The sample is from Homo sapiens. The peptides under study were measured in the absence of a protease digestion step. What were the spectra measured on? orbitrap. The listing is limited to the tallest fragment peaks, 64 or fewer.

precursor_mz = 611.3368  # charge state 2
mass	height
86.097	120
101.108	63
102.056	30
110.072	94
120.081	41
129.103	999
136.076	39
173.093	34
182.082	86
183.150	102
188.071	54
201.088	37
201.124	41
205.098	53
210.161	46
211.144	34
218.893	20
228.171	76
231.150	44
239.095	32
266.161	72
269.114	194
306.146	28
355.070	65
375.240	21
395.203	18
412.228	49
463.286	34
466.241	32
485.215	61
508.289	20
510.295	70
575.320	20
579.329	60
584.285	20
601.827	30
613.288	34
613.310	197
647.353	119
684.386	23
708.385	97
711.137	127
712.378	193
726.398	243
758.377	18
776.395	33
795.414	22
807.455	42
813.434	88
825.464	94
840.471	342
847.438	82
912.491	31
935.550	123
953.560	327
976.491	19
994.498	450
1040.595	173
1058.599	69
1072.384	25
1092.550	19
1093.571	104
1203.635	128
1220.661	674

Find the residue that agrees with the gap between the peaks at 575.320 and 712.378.
The match is histidine (H): gap 137.058, residue mass 137.059.

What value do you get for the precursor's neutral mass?
It comes to 1220.659 Da, via (m/z − 1.00728) × 2.

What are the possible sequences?
KVFAEHKISY
P(correct): 0.99
Not ruled out: none

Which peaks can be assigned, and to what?
y1 182.082; y2 269.114; y4 510.295; y5 647.353; y6 776.395; y7 847.438; y8 994.498; y9 1093.571; b2 228.171; b3 375.240; b5 575.320; b6 712.378; b7 840.471; b8 953.560; b9 1040.595; y8-H2O 976.491; b2-H2O 210.161; b2-NH3 211.144; b7-NH3++ 412.228; b8-H2O 935.550; a1 101.108; a6 684.386; int AE-CO 173.093; int AE 201.088; int IS 201.124; int HK 266.161; int EHK 395.203; int AEHK 466.241; int FAEH 485.215; int EHKI 508.289; immonium L/I 86.097; immonium E 102.056; immonium H 110.072; immonium F 120.081; immonium Y 136.076

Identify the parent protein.
Insulin-like growth factor 2 mRNA-binding protein 1 (IGF2BP1, Q9NZI8), residues 20 to 29.